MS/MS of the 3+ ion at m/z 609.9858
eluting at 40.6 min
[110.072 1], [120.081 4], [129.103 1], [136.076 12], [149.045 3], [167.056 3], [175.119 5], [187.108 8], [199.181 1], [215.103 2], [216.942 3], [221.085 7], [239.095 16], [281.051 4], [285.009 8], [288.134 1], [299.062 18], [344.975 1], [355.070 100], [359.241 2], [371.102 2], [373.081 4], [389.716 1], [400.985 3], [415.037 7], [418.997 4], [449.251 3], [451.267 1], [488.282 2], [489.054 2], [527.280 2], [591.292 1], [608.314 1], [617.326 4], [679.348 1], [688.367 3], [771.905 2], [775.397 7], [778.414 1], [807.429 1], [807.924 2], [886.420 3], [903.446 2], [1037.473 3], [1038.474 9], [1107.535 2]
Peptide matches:
1. DVAK[+57.0215]HLGFQSAEEALR [moderate, 80%]
2. DVAKH[+57.0215]LGFQSAEEALR [very low, 10%]
The site of the modification is ambiguous.
Precursor neutral mass: 1826.936 Da
Explained peaks, taking the likeliest candidate:
110.072: H immonium
120.081: F immonium
175.119: y1
187.108: a2
215.103: b2
359.241: y3
389.716: b7(2+)
488.282: y4
527.280: b9(2+)
591.292: b5-17
608.314: b5
617.326: y5
679.348: y12(2+)
688.367: y6
771.905: y13(2+)
775.397: y7
778.414: b7
807.429: y14(2+)
807.924: y14(2+) 13C
886.420: y8-17
903.446: y8
1107.535: y10

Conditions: Sample from Homo sapiens. Digestion: trypsin. MS instrument: Q Exactive | fragmentation: HCD.